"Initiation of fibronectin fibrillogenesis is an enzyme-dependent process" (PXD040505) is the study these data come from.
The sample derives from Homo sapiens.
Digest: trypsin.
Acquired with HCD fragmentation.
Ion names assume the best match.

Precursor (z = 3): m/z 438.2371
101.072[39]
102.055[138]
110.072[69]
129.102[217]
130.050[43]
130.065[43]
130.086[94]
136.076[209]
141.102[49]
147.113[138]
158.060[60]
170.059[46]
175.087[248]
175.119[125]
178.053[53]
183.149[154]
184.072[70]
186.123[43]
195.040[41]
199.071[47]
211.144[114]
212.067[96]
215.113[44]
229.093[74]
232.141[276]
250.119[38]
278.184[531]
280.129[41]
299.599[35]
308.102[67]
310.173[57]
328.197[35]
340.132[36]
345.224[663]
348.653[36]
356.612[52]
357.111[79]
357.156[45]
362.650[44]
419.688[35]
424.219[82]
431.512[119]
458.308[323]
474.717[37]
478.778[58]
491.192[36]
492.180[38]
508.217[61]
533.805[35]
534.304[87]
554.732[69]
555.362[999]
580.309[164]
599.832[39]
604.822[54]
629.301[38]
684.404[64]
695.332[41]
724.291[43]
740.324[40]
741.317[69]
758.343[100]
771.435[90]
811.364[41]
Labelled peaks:
* 175.119 = y1 +R
* 232.141 = y2 +G
* 345.224 = y3 +I
* 458.308 = y4 +L
* 555.362 = y5 +P
* 278.184 = y5++
* 684.404 = y6 +E
* 771.435 = y7 +S
* 478.778 = y8++ +K[Carbamidomethyl]
* 599.832 = y10++ +NQ
* 229.093 = b2 +NN
* 629.301 = b5 +QK[Carbamidomethyl]S
* 758.343 = b6 +E
* 215.113 = y2-NH3
* 328.197 = y3-NH3
* 533.805 = y9-H2O++
* 212.067 = b2-NH3
* 741.317 = b6-NH3
* 419.688 = b7-NH3++
* 183.149 = internal PL-CO
* 211.144 = internal PL
* 101.072 = immonium Q
* 102.055 = immonium E
Sequence: NNQK[Carbamidomethyl]SEPLIGR
How sure: probable, 90%
Other possibilities: none
Formula: C54H93N19O19; Calculated mass: 1311.6895 Da; Precursor error: -0.0 ppm; Bond coverage: 10 of 10; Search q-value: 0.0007; Source protein: Fibronectin (FN1, P02751); Taxon: Homo sapiens; Neutral mass: 1311.689 Da